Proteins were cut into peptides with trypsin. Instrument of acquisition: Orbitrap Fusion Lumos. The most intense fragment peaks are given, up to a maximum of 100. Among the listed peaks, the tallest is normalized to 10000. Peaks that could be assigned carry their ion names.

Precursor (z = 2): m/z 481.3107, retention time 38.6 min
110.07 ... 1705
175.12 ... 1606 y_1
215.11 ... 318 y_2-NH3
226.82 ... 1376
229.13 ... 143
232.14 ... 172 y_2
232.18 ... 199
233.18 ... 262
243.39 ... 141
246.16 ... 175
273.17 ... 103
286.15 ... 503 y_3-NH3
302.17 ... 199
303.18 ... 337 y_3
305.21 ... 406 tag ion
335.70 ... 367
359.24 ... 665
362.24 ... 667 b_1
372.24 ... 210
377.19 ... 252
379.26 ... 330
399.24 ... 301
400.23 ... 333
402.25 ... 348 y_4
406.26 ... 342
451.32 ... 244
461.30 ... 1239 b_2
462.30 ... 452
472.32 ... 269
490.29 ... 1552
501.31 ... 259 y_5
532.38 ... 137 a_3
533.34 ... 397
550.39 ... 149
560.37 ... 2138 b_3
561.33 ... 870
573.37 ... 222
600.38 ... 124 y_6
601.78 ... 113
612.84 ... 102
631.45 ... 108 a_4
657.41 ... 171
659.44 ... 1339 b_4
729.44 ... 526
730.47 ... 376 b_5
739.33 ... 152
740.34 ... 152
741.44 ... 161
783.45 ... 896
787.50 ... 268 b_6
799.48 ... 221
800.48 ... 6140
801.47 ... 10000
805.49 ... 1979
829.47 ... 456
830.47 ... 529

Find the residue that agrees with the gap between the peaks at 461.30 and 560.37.
gap=99.07; residue=valine (V); residue mass=99.07

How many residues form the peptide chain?
It has 7 residues.

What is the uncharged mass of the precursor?
Subtract 1.00728 from the m/z and multiply the result by 2: 960.607 Da.

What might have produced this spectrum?
(tmtpro)-GVVVAGR
Probability correct: 99%